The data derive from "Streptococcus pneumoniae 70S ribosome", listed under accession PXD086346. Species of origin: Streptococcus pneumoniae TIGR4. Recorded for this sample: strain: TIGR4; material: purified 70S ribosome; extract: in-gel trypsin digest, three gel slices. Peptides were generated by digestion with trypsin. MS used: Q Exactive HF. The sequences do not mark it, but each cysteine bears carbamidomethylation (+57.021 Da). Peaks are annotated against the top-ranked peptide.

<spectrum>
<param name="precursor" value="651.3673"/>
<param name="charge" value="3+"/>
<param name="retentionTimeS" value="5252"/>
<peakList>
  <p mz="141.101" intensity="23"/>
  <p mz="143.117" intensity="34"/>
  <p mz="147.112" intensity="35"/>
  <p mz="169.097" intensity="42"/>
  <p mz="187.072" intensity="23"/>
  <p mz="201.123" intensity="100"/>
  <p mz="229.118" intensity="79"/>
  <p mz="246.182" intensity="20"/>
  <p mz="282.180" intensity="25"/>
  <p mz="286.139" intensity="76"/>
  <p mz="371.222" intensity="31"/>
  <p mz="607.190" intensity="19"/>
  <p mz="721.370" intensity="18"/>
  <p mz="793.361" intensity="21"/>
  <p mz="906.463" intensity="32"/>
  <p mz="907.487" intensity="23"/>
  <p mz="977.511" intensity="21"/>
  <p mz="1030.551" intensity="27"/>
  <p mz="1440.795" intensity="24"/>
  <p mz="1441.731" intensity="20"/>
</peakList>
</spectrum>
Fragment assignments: 147.112 (y1+), 246.182 (y2+), 1030.551 (y10+), 1440.795 (y14+), 229.118 (b2+), 286.139 (b3+), 201.123 (a2+), 141.101 (PA-CO internal), 169.097 (PA internal), 187.072 (EG internal), 282.180 (IPA internal)
Candidates:
- VEGIIPALESSHAIAFAVK (0.90)
Modified residues: none
Formula: C90H146N22O26
Calculated mass: 1951.0779 Da
Precursor error: +1.1 ppm
Matched intensity: 68%
Protein's organism: Streptococcus pneumoniae
Neutral mass: 1951.080 Da